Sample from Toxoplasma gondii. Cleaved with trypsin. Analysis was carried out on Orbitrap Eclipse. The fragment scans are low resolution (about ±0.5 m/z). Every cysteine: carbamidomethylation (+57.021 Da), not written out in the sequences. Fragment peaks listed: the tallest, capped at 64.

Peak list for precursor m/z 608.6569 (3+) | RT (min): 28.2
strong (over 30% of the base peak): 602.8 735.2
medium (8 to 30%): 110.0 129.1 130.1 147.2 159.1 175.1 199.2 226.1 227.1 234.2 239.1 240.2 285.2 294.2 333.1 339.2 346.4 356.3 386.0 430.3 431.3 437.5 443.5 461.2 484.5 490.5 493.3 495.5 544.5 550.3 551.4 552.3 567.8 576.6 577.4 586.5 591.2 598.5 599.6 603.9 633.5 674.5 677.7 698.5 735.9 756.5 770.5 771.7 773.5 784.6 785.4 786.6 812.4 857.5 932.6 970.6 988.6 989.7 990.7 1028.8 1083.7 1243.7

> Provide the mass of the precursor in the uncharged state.
By the relation M = (m/z − 1.00728) × 3, M is 1822.949 Da.

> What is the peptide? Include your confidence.
QKVPQCLSLHGSNSLR 0.99

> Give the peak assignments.
ion	m/z
Imm-H	110.0
b2++	129.1
y1	175.1
b2-NH3	240.2
b3	356.3
y7++	386.0
y5	576.6
precursor-H2O+++	602.8
y6	633.5
y13++	735.2
y7	770.5
y14++	784.6
y9	970.6
y10	1083.7
y11	1243.7

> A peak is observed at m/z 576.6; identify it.
m/z 576.6: y5, the last 5 residues (SNSLR), charge 1+.

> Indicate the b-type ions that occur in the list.
b2 and b3.